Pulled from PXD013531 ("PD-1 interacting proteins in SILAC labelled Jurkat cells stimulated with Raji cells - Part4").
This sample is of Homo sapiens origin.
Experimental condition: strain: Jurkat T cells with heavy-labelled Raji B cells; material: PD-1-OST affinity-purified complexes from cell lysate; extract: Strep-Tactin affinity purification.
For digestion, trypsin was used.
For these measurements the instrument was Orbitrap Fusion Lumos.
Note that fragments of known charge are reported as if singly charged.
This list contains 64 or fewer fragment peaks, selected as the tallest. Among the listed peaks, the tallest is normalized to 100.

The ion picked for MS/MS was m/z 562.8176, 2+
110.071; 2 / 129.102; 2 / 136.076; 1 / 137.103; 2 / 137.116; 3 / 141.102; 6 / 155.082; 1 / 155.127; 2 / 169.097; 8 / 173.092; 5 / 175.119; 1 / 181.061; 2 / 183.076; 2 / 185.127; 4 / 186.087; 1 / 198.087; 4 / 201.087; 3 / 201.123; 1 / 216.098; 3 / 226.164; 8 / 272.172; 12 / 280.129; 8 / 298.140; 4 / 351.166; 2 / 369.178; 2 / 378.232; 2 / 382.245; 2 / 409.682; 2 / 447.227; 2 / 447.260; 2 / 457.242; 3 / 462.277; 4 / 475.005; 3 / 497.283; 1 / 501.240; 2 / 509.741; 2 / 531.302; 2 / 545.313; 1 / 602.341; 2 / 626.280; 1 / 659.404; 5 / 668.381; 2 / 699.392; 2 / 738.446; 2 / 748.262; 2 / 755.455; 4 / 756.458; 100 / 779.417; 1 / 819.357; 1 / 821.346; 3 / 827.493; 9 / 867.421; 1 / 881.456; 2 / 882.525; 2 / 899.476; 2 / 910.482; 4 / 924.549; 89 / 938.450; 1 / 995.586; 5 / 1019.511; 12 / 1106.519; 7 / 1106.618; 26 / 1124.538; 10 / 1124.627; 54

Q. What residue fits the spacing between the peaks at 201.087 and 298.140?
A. The observed gap, 97.053, agrees with the residue mass of proline (P), 97.053.

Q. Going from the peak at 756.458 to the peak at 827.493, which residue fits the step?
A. For a gap of 71.035, the match is alanine (A), with residue mass 71.037.

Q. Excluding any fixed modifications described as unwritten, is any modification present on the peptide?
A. Yes, the peptide bears a heavy SILAC label on K7 and a heavy SILAC label on K11.

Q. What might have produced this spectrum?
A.
- EAPAPPK(+8.01)AEAK(+8.01)	99%

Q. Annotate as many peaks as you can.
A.
137.12  y1-H2O
141.10  internal-AP-CO
155.13  y1
169.10  internal-AP
173.09  a2
183.08  b2-H2O
201.09  b2
226.16  y2
280.13  b3-H2O
298.14  b3
351.17  b4-H2O
369.18  b4
531.30  internal-PPK(+8.01)AE
602.34  internal-PPK(+8.01)AEA
659.40  y6
699.39  b7
738.45  y7-H2O
756.46  y7
827.49  y8
881.46  b9-H2O
899.48  b9
924.55  y9
995.59  y10
1124.63  precursor